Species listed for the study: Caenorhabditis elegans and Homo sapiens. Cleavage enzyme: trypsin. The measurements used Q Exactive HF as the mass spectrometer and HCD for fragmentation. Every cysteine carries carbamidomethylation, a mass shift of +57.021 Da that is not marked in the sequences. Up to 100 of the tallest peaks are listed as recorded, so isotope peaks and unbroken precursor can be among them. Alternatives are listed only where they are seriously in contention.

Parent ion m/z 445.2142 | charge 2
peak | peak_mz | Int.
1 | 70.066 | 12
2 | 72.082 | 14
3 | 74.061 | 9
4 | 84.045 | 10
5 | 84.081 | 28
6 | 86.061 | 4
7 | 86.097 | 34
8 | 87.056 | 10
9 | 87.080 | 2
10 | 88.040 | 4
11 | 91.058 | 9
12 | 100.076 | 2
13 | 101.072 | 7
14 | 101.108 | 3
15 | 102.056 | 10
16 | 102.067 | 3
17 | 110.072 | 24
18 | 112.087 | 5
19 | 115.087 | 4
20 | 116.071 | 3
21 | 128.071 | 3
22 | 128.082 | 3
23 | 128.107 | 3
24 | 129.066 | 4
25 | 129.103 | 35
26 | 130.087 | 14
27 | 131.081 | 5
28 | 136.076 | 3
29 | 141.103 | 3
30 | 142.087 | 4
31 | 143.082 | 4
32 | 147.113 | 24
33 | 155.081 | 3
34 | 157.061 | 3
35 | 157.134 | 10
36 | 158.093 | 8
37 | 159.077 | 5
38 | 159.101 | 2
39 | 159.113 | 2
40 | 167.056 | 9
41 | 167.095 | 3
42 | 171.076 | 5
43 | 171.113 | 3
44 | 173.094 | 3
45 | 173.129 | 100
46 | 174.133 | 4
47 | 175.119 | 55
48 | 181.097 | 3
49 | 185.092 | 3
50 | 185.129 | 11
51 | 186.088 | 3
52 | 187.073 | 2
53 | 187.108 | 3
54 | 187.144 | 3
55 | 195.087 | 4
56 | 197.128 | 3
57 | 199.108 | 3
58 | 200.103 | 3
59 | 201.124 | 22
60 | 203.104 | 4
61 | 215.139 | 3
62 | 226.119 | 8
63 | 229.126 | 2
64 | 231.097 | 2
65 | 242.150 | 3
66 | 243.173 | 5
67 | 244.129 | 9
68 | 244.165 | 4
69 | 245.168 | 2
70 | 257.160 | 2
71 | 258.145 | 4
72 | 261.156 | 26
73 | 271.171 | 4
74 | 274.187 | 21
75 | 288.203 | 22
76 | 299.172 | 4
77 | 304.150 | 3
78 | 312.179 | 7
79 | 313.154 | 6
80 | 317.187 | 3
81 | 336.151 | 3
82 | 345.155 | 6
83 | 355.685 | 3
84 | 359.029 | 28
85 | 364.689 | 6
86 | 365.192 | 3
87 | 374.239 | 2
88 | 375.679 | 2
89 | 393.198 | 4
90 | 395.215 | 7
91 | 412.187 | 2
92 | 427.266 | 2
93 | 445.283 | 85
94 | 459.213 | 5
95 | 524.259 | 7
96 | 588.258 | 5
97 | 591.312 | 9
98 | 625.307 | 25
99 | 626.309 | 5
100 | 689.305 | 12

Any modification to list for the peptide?
Yes, the peptide has oxidation on M5.

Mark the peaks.
y(1) +R at 175.12; y(2) +H at 312.18; y(3) +M(ox) at 459.21; y(4) +E at 588.26; y(5) +T at 689.31; y(5)^2+ at 345.16; b(2) +SL at 201.12; y(1)-NH3 at 158.09; y(3)-CH4SO at 395.22; y(4)-CH4SO at 524.26; y(5)-CH4SO at 625.31; y(5)-H2O^2+ at 336.15; a(2) at 173.13; immonium T at 74.06; immonium E-H2O at 84.05; immonium L/I at 86.10; immonium E at 102.06; immonium H at 110.07; immonium R-NH3 at 112.09; a(2) isotope at 174.13; y(5)-CH4SO isotope at 626.31

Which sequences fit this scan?
1. SLTEM(ox)HR (very high)

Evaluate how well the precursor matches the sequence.
m/z (calc) = 445.2135; error = +1.7 ppm.

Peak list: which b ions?
b2.

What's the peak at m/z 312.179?
m/z 312.179 is assigned as y(2), that is, the last 2 residues (HR), charge 1+.

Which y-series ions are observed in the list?
y1, y2, y3, y4 and y5.